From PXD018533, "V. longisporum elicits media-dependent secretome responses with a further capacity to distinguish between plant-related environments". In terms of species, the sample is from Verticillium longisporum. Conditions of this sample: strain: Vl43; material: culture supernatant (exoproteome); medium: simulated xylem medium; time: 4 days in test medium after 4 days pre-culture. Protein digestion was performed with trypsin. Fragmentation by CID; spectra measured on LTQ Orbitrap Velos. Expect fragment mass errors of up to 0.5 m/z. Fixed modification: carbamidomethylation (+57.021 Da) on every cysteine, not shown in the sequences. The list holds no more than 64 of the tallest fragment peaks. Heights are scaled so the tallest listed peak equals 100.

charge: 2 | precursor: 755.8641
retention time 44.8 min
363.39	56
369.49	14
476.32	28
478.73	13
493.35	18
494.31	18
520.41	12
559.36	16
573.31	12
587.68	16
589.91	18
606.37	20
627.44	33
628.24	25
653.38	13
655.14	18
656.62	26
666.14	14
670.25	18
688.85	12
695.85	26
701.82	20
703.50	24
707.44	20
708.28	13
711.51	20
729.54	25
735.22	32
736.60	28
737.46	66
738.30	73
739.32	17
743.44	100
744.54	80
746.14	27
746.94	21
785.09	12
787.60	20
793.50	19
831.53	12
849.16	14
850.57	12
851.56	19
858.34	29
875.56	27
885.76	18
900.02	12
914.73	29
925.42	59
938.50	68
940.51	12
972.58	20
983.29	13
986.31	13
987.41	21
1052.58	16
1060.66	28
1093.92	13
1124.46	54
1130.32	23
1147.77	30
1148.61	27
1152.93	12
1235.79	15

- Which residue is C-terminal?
  R (arginine).

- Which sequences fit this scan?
  GSIEWSDM(+15.99)ILSTR (confidence 0.99)

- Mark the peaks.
  363.39 [y3], 476.32 [y4], 573.31 [b5], 627.44 [y10²⁺], 736.60 [y6], 851.56 [y7], 938.50 [y8], 1124.46 [y9]

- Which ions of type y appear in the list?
  y3, y4, y6, y7, y8, y9 and y10.

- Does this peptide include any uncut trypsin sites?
  No missed cleavages.

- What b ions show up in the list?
  b5.